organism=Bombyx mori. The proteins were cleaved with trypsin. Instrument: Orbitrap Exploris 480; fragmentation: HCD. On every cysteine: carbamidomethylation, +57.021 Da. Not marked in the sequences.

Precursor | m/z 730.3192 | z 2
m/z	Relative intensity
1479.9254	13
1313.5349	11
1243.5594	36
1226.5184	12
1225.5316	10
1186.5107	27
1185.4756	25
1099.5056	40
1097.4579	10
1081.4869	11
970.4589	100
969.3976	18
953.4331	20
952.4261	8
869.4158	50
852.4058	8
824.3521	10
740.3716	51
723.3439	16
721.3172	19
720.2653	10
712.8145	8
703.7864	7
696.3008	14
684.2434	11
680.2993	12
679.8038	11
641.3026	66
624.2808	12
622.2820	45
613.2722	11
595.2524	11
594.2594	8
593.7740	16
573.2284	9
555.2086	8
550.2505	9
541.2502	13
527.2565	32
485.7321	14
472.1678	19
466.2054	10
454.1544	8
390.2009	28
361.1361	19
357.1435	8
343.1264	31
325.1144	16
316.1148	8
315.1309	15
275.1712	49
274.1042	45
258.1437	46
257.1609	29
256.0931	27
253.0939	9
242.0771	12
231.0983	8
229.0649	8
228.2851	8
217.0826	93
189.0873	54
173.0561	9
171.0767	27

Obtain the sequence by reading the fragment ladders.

The 2+ precursor ion, m/z 730.3192, has neutral mass 1458.624 Da.

y series (read from the C-terminus; start 19.018, water plus a proton):
y2 275.1712: +256.1534 = a gap that fits K + Q (order open)
y3 390.2009: +115.0297 = D
y4 527.2565: +137.0556 = H
y5 641.3026: +114.0461 = N
y6 740.3716: +99.0690 = V
y7 869.4158: +129.0442 = E
y8 970.4589: +101.0431 = T
y9 1099.5056: +129.0467 = E
y11 1243.5594: +144.0538 = a gap that fits G + S (order open)
Last y ion to MH+: 216.07 = a gap that fits D + T, or E + S (order open)

The b series is read from the N-terminus and starts from a proton (1.007):
b2 217.0826: +216.0753 = a gap that fits D + T, or E + S (order open)
b3 274.1042: +57.0216 = G
b4 361.1361: +87.0319 = S
b? 720.2653: +359.1292 = residues left unassigned
b? 1185.4756: +465.2103 = residues left unassigned
b? 1313.5349: +128.0593 = Q
The gap from the last b ion to the whole peptide (MH+, less water) is 128.09, which corresponds to K

What the steps support is (216.0753 Da)GSETEVNHDQK; they leave the rest open.

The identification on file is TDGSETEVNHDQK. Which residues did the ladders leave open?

216.0753 Da is TD, whose residues add up to 216.075.
Calculated mass 1458.622 Da; observed 1458.624 Da.

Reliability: very high
Fragment matches:
970.4589 → y8
217.0826 → b2
641.3026 → y5
189.0873 → a2
740.3716 → y6
869.4158 → y7
275.1712 → y2
258.1437 → y2-NH3
622.2820 → y11²⁺
274.1042 → b3
1099.5056 → y9
1243.5594 → y11
527.2565 → y4
343.1264 → b4-H2O
257.1609 → y2-H2O
390.2009 → y3
256.0931 → b3-H2O
1185.4756 → b11
953.4331 → y8-NH3
472.1678 → b5-H2O
361.1361 → b4
721.3172 → precursor-H2O²⁺
723.3439 → y6-NH3
593.7740 → y10²⁺
485.7321 → y8²⁺
541.2502 → y9-H2O²⁺
1226.5184 → y11-NH3
624.2808 → y5-NH3
680.2993 → y12²⁺ M+1
1313.5349 → b12
1081.4869 → y9-H2O
679.8038 → y12²⁺
613.2722 → y11-H2O²⁺
466.2054 → internal-VNHD
720.2653 → b7
1225.5316 → y11-H2O
173.0561 → internal-DG
550.2505 → y9²⁺
253.0939 → internal-HD
231.0983 → internal-ET